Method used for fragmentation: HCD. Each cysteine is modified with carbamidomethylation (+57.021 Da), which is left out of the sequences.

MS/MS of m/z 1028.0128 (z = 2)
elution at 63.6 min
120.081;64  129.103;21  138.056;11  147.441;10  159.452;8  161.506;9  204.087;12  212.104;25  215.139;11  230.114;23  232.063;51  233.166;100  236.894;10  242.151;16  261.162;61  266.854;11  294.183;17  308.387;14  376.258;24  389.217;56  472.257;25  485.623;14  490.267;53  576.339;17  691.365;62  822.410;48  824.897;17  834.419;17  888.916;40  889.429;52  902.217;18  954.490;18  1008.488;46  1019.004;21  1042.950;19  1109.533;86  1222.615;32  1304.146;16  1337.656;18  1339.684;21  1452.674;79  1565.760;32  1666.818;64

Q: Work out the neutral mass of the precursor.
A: Using (m/z − 1.00728) × 2, the mass is 2054.011 Da.

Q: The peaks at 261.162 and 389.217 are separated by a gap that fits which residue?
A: Subtraction gives 128.055, which matches the residue mass of glutamine (Q) (128.059).

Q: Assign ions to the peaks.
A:
376.258 y3
576.339 y5
691.365 y6
822.410 y7
1008.488 y8
1109.533 y9
1222.615 y10
1337.656 y11
1452.674 y12
1565.760 y13
1666.818 y14
954.490 y16(2+)
261.162 b2
389.217 b3
490.267 b4
129.103 y1-H2O
824.897 y14-H2O(2+)
889.429 y15-NH3(2+)
472.257 b4-H2O
233.166 a2
1019.004 prec-H2O(2+)
212.104 internal QT-H2O
215.139 internal TL
230.114 internal QT
242.151 internal IQ
120.081 immonium F

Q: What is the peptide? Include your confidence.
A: {"FIQTLDDLTWMDAETKK": "99%"}

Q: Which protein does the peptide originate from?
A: Neprilysin (MME, P08473), residues 451 to 467.

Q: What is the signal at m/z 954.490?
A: Peak m/z 954.490 -> y16(2+): the last 16 residues (IQTLDDLTWMDAETKK), charge 2+.